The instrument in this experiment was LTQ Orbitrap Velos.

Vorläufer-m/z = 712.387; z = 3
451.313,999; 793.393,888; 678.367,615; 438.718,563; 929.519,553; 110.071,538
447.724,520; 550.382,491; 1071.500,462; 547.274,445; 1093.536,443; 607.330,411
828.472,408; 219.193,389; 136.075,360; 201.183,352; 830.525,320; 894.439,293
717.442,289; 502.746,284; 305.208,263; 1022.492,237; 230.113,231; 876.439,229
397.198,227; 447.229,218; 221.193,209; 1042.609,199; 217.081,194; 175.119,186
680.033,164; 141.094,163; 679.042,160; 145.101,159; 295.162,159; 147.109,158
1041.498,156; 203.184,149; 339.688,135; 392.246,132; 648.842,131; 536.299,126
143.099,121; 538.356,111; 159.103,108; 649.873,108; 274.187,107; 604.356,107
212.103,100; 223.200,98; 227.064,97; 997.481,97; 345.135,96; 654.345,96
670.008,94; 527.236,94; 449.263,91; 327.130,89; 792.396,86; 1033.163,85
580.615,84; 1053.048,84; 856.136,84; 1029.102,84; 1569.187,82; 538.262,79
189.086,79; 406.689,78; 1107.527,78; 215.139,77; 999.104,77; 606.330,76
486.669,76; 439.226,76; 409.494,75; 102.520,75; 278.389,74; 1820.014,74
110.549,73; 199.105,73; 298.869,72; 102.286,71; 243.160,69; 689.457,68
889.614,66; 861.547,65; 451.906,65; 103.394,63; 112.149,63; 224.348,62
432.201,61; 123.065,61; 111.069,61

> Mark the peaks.
136.08 Y immonium, 212.10 internal SAA-18, 230.11 internal SAA, 305.21 tag ion, 327.13 internal DTQ-18, 345.14 internal DTQ, 392.25 b1, 449.26 b2, 451.31 y1, 536.30 b3, 550.38 y2, 607.33 b4, 678.37 b5, 793.39 b6, 828.47 y4, 876.44 b7-18, 894.44 b7, 929.52 y5, 1022.49 b8, 1042.61 y6, 1093.54 b9

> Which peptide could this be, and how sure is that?
[iTRAQ8plex]-SGSAADTQALTDYVK[iTRAQ8plex] (0.99)

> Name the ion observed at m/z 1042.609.
m/z 1042.609 is due to y6, that is, the last 6 residues (LTDYVK), charge 1+.

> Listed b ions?
b1, b2, b3, b4, b5, b6, b7, b8 and b9.